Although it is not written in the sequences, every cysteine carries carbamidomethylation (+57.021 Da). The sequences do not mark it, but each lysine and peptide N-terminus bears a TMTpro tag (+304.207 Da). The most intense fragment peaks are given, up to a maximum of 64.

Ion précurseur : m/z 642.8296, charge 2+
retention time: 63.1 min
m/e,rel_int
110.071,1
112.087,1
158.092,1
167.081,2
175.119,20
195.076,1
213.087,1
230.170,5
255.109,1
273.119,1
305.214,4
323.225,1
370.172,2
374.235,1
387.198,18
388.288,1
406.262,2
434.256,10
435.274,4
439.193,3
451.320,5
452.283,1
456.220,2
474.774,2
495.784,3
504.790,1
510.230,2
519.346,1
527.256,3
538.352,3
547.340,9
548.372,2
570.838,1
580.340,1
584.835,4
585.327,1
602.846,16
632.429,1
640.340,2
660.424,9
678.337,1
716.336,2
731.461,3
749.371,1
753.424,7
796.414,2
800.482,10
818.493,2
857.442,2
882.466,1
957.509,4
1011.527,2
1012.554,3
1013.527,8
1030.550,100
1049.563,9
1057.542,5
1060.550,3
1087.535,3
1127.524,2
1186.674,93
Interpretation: EILAS(ph)PDR (confidence 99%)
PTMs: phosphorylation on S5
Calculated monoisotopic mass: 1283.6447 Da
Error: -0.1 ppm
Intensity explained: 27%
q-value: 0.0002
Protein's organism: Mus musculus
Residues whose order the peaks leave open: P6-D7
Peak annotations:
* 112.087 = immonium R-17
* 158.092 = y1-17
* 175.119 = y1
* 273.119 = y2-17
* 305.214 = tag ion
* 370.172 = y3-17
* 387.198 = y3
* 406.262 = a1
* 434.256 = b1
* 456.220 = y4-98
* 519.346 = a2
* 527.256 = y5-98
* 547.340 = b2
* 632.429 = a3
* 640.340 = y6-98
* 660.424 = b3
* 731.461 = b4
* 753.424 = y7-98
* 800.482 = b5-98
* 1012.554 = b7-98

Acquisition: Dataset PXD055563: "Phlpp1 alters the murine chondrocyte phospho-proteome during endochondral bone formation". Source species: Mus musculus. Recorded for this sample: material: chondrocytes; extract: phosphopeptide enriched (Fe-NTA); fraction: 11. Digested with trypsin. What were the spectra measured on? Orbitrap Fusion Lumos.